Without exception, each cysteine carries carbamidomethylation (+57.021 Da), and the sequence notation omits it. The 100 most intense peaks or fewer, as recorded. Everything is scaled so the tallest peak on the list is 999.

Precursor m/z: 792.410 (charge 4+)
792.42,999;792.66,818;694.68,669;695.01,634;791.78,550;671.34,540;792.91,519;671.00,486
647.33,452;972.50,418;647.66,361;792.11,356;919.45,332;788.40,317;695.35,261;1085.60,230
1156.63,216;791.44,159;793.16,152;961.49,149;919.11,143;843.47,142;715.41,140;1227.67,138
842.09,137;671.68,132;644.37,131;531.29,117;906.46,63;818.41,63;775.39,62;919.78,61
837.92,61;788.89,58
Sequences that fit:
1. LGIKPEAREEHADEVHQAAIEQALVEQR, 0.90
Matched intensity: 62%; Protein: Biotin synthase (bioB, Q88QX2); Residues: 314-341; Organism: Pseudomonas putida; Measured neutral mass: 3165.611 Da; Residues whose order the peaks leave open: L1-K4, P5-E14, V25-R28
Fragment matches:
531.29  y4
644.37  y5
715.41  y6
843.47  y7
972.50  y8
1085.60  y9
1156.63  y10
1227.67  y11
919.11  y24^3+
788.40  b14^2+
837.92  b15^2+
906.46  b16^2+
647.33  b17^3+
671.00  b18^3+
694.68  b19^3+
775.39  b21^3+
961.49  b17-18^2+
647.66  b17^3+ iso1
671.34  b18^3+ iso1
671.68  b18^3+ iso2
695.01  b19^3+ iso1
695.35  b19^3+ iso2
919.45  y24^3+ iso1
919.78  y24^3+ iso2

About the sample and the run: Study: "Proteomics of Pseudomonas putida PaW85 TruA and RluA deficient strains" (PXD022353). The sample was prepared from Pseudomonas putida KT2440. Sample details: strain: PaW85 (KT2440 isogenic); material: whole cells; genotype: rluA deletion; medium: M9 glucose + casamino acids; time: mid-log phase. Digestion: trypsin. The instrument used was LTQ Orbitrap XL.